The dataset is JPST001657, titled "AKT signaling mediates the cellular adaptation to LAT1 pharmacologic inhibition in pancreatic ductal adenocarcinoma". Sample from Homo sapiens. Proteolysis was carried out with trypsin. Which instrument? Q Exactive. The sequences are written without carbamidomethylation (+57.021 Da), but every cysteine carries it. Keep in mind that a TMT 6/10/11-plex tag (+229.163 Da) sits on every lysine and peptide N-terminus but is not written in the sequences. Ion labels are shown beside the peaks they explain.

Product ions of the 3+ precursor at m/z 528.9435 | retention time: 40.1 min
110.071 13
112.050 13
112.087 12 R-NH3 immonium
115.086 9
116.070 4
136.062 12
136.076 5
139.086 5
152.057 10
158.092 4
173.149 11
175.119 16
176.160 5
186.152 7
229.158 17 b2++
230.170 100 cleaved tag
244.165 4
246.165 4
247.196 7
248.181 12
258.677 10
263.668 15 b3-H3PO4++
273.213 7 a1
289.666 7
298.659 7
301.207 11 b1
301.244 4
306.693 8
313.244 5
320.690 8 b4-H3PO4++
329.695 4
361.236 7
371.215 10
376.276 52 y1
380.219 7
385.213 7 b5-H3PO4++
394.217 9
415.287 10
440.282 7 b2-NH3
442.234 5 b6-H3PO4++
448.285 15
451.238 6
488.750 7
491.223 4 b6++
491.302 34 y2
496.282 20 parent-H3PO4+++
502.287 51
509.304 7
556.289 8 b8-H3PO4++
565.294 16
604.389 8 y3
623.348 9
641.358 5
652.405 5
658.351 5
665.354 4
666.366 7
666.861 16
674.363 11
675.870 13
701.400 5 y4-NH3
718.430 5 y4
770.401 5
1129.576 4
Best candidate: ARS[+79.9663]NENLDK
Estimated confidence: very strong, 99%
Formula: C57[13C]8H112N17[15N]2O24P
Intensity explained: 44%
Backbone bonds with an ion: 6 of 8
Organism: Homo sapiens